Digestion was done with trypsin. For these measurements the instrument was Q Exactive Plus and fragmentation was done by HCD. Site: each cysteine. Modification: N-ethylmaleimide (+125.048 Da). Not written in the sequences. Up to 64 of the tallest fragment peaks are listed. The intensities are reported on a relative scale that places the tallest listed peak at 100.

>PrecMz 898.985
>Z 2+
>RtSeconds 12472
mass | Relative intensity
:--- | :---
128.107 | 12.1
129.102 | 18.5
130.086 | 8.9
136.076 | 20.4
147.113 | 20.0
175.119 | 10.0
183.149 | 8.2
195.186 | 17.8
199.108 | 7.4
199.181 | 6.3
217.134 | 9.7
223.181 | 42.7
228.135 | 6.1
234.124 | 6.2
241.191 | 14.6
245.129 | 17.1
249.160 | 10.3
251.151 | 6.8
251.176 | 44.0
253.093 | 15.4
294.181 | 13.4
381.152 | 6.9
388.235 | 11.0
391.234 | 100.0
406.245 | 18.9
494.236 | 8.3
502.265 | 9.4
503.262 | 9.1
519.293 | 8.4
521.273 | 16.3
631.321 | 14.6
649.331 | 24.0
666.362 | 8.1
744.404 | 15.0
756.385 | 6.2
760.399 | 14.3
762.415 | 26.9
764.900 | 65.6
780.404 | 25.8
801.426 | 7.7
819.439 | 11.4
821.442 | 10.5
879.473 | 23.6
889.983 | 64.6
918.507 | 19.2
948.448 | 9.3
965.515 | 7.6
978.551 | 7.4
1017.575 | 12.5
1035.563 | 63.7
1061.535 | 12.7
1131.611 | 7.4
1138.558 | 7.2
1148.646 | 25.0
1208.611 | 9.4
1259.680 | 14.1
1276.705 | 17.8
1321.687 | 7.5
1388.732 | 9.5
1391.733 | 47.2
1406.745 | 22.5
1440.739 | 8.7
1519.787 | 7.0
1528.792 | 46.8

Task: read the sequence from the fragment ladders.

The precursor at m/z 898.985 with charge 2+ has a neutral mass of 1795.955 Da.

y ladder (C-terminus first), start = water + proton (19.018):
y1 147.113: +128.095 = K
y2 294.181: +147.068 = F
y3 391.234: +97.053 = P
y4 519.293: +128.059 = Q
y5 666.362: +147.069 = F
y6 780.404: +114.042 = N
y7 879.473: +99.069 = V
y? 1035.563: +156.090 = a gap (could be R, or G + V, in either order)
y? 1148.646: +113.083 = L/I
y? 1276.705: +128.059 = Q
y? 1391.733: +115.028 = D
y? 1528.792: +137.059 = H
What remains between the final y ion and the whole peptide (MH+)? 268.17 = a gap (residues unknown)

Beginning at a proton (1.007), read the b ions from the N-terminus:
b? 406.245: +405.238 = a gap (residues unknown)
b? 521.273: +115.028 = D
b? 649.331: +128.058 = Q
b? 762.415: +113.084 = L/I
b? 819.439: +57.024 = G
b? 918.507: +99.068 = V
b? 1017.575: +99.068 = V
b? 1131.611: +114.036 = N
b? 1406.745: +275.134 = a gap (could be F + Q, or K + M(+15.99), in either order)
The gap from the last b ion to the whole peptide (MH+, less water) is 372.21, which corresponds to a gap (residues unknown)

Putting the steps together: {268.17}HDQLGVVNFQPFK. This is not a full sequence. L is written for L/I.

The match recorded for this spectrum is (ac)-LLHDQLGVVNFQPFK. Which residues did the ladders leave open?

268.17 = (ac)-LL (calculated 268.179)
The whole peptide comes to 1795.962 Da, against 1795.955 measured.

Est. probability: 85%
Peak annotations: 147.11: y1 | 294.18: y2 | 391.23: y3 | 519.29: y4 | 666.36: y5 | 780.40: y6 | 879.47: y7 | 1035.56: y9 | 1148.65: y10 | 1276.71: y11 | 1391.73: y12 | 1528.79: y13 | 764.90: y13^2 | 821.44: y14^2 | 406.25: b3 | 521.27: b4 | 649.33: b5 | 762.42: b6 | 819.44: b7 | 918.51: b8 | 1017.58: b9 | 1131.61: b10 | 1406.75: b12 | 129.10: y1-H2O | 130.09: y1-NH3 | 502.27: y4-NH3 | 1259.68: y11-NH3 | 756.39: y13-NH3^2 | 251.18: b2-H2O | 388.24: b3-H2O | 503.26: b4-H2O | 631.32: b5-H2O | 744.40: b6-H2O | 801.43: b7-H2O | 1388.73: b12-H2O | 128.11: a1 | 241.19: a2 | 889.98: parent-H2O^2 | 217.13: int(PF-CO) | 245.13: int(PF) | 251.15: int(LH) | 253.09: int(HD) | 381.15: int(HDQ) | 494.24: int(LHDQ)